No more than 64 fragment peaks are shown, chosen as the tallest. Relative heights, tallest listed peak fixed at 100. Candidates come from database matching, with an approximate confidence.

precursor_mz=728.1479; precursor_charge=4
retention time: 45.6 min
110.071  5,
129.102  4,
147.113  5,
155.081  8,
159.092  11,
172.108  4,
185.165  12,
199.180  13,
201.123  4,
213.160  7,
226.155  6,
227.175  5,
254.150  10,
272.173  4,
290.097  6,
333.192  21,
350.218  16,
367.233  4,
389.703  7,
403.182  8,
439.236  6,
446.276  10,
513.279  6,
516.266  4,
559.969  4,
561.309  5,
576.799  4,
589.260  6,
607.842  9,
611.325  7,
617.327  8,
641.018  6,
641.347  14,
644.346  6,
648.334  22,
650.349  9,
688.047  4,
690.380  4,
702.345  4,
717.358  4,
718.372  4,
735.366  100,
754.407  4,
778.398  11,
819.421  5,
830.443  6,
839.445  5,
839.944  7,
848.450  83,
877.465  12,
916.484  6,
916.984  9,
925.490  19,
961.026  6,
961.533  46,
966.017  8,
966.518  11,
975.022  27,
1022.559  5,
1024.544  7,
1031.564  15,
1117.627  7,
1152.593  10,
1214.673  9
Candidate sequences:
#1 LVHYQHVFQKVQTSPGVLLSSDLWK (firm, 99%)
Molecular formula: C136H209N35O36; Monoisotopic mass: 2908.5599 Da; Mass error: +0.9 ppm; Explained intensity: 88%; Taxon: Homo sapiens; Precursor neutral mass: 2908.562 Da; Stretches of unproven order: L1-V2, Q5-H6, K10-V11, T13-S14, S21-D22
Peak annotations:
- y1, 147.113
- y2, 333.192
- y3, 446.276
- y5, 648.334
- y6, 735.366
- y7, 848.450
- y8, 961.533
- y10, 1117.627
- y11, 1214.673
- y11(2+), 607.842
- b2, 213.160
- b3, 350.218
- b4, 513.279
- b6, 778.398
- b6(2+), 389.703
- b7, 877.465
- b7(2+), 439.236
- b8, 1024.544
- b9, 1152.593
- b9(2+), 576.799
- b11(2+), 690.380
- b12(2+), 754.407
- b16(2+), 925.490
- b16(3+), 617.327
- b17(2+), 975.022
- b17(3+), 650.349
- b18(2+), 1031.564
- b18(3+), 688.047
- y1-H2O, 129.102
- y6-H2O, 717.358
- y7-H2O, 830.443
- b14-H2O(2+), 839.445
- b14-NH3(2+), 839.944
- b16-H2O(2+), 916.484
- b17-H2O(2+), 966.017
- b17-NH3(2+), 966.518
- b18-H2O(2+), 1022.559
- a2, 185.165
- int(PG), 155.081
- int(LL-CO), 199.180
- int(LS), 201.123
- int(LL), 227.175
- int(PGV), 254.150
- int(SSD), 290.097
- int(PGVL), 367.233
- int(LSSD), 403.182
- immonium H, 110.071
- immonium W, 159.092
- b16-H2O(2+) 13C, 916.984

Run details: Sample from Homo sapiens. The digest was prepared with trypsin. Peptides were fragmented with HCD.